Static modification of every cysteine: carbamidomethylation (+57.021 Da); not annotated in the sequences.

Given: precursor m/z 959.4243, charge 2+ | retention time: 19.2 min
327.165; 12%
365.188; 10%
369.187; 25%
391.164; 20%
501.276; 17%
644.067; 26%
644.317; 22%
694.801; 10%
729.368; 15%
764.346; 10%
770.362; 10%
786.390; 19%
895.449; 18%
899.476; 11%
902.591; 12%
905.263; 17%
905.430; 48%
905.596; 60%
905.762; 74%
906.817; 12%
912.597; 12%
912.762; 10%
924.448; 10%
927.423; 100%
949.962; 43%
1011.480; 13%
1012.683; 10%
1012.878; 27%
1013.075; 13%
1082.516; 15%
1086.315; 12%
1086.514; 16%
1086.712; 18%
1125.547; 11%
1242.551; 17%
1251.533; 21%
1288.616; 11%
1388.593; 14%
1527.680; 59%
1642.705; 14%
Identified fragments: y8 924.448, y9 +S 1011.480, y10 +A 1082.516, y11 +C 1242.551, y14 +PST 1527.680, y14²⁺ 764.346, y15 +D 1642.705, b3 +KM[Oxidation]D 391.164, b3-CH4SO 327.165, prec-CH4SO²⁺ 927.423
Assignment: KM[Oxidation]DPSTCASTGSVQW[Trp->Kynurenin]SR, 0.35
Measured neutral mass: 1916.834 Da

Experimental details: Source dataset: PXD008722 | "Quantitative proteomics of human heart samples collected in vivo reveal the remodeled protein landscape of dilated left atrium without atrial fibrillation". The sample was taken from Homo sapiens. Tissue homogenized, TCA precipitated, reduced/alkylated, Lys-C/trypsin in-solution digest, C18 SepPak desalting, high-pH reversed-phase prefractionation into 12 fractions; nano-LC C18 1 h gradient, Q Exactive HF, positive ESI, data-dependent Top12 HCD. Experimental condition: material: right atrium biopsy; clinical group: mitral valve regurgitation; fraction: 11. enzyme=trypsin. Fragmented by HCD.